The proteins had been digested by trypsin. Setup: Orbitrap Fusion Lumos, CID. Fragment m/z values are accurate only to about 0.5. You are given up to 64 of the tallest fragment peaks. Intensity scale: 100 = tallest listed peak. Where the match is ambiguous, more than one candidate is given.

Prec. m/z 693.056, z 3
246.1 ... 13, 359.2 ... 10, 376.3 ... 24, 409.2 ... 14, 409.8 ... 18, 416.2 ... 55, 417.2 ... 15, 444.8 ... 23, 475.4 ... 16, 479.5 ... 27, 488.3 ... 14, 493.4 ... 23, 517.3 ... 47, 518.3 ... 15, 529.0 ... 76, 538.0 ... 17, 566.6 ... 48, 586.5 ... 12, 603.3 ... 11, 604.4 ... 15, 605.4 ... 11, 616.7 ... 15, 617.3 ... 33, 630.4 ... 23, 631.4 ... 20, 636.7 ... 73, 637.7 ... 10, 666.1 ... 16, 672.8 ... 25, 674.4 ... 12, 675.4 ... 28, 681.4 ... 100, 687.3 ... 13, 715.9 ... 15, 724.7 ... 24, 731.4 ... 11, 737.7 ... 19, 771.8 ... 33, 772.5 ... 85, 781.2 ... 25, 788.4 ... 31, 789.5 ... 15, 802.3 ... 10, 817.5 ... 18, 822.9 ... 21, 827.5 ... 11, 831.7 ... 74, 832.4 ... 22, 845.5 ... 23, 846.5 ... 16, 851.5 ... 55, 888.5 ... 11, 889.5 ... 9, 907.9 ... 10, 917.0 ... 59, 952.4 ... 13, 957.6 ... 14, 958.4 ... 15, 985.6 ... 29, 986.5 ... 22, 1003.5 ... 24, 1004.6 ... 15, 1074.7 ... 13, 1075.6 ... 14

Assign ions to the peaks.
y2 +AR = 246.1; y3 +I = 359.2; y4 +G = 416.2; y5 +T = 517.3; y6 +I = 630.4; y7 +T = 731.4; y8 +G = 788.4; y9 +G = 845.5; y11 +GT = 1003.5; b5 = 817.5; b6 +A = 888.5; b8 +SV = 1074.7; b9^2+ +G = 566.6; b13^2+ = 724.7; b14^2+ +I = 781.2; b15^2+ +T = 831.7; b17^2+ +GI = 917.0; b7-H2O = 957.6; precursor-H2O^3+ = 687.3; y4 isotope = 417.2; y5 isotope = 518.3; y8 isotope = 789.5; y9 isotope = 846.5; y11 isotope = 1004.6

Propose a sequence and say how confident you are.
[TMT6plex]-LDM[Oxidation]LVASVGTGGTITGIAR (99%)

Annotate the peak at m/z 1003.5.
The ion at m/z 1003.5 is y11, corresponding to the last 11 residues (GTGGTITGIAR), charge 1+.

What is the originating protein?
Cystathionine beta-synthase (CBS, P35520), residues 248 to 266.